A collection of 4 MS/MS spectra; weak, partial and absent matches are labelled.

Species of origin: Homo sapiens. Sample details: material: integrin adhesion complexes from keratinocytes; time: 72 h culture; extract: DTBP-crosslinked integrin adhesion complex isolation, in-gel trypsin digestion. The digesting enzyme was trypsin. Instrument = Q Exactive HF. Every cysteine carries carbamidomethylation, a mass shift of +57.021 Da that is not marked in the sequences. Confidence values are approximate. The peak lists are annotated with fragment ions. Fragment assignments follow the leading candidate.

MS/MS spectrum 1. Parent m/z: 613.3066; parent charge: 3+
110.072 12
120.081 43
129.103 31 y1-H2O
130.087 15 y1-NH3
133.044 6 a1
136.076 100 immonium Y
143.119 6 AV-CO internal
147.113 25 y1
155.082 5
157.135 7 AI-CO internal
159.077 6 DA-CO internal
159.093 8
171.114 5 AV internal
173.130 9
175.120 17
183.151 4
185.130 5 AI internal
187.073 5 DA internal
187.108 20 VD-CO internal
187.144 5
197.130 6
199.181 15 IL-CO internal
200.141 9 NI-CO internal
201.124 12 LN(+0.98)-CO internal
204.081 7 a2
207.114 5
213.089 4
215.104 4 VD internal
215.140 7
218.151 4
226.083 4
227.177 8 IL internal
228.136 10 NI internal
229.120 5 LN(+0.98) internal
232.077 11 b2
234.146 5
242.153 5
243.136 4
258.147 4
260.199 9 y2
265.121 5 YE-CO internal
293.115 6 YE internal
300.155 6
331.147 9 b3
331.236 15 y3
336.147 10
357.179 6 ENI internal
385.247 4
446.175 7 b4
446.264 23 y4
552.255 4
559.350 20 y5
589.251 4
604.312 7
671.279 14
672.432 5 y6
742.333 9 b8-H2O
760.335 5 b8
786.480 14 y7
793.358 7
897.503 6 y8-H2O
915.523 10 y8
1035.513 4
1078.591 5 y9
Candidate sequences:
1. CAVDAATAYENILN(+0.98)AIK - 0.99

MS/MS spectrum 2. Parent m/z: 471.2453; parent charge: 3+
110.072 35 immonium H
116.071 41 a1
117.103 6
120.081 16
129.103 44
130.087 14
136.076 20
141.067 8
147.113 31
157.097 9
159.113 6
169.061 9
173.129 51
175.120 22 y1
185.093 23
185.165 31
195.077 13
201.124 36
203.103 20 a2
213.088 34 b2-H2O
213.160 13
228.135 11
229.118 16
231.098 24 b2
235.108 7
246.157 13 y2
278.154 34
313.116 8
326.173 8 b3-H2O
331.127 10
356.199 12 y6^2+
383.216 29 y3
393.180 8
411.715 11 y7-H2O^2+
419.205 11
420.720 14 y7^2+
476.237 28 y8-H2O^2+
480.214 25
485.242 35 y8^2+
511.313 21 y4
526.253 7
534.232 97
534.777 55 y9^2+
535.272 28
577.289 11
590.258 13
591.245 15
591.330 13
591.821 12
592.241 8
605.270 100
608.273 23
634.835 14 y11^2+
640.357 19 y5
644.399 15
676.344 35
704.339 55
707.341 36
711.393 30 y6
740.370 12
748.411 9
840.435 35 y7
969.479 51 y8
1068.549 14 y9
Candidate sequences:
1. (+42.01)-TSLVEEAEKHAR - 0.80
2. none of these - 0.20

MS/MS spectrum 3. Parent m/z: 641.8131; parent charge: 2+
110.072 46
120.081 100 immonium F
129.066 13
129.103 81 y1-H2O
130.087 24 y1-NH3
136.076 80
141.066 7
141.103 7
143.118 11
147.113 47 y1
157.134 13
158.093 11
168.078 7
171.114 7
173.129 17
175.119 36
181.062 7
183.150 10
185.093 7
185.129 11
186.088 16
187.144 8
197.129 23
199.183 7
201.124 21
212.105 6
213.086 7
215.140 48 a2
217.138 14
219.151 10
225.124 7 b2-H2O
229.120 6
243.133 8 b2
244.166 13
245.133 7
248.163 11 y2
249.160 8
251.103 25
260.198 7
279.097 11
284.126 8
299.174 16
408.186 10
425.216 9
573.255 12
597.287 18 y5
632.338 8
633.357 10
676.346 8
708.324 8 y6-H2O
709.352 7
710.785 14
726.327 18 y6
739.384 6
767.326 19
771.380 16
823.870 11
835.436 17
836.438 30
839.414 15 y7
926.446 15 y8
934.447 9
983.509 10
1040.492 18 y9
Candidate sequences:
1. EINSLQ(+0.98)SDFTK - 0.99

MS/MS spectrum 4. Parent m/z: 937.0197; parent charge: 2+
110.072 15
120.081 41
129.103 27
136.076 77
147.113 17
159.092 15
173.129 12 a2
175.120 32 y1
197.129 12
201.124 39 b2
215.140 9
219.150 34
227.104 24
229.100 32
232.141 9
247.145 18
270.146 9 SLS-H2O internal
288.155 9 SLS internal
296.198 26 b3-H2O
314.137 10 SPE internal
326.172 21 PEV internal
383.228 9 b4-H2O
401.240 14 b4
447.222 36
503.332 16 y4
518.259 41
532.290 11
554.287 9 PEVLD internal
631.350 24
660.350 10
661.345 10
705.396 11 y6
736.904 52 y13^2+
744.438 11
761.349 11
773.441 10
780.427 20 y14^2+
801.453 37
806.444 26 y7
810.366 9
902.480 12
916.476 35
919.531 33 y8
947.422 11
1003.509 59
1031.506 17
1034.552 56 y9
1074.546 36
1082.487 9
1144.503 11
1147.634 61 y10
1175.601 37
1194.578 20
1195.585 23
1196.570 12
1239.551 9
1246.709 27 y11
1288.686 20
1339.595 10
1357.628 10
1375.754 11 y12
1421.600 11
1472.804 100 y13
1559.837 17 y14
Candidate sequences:
1. LSLSPEVLDLTSN(+0.98)SLKR - 0.98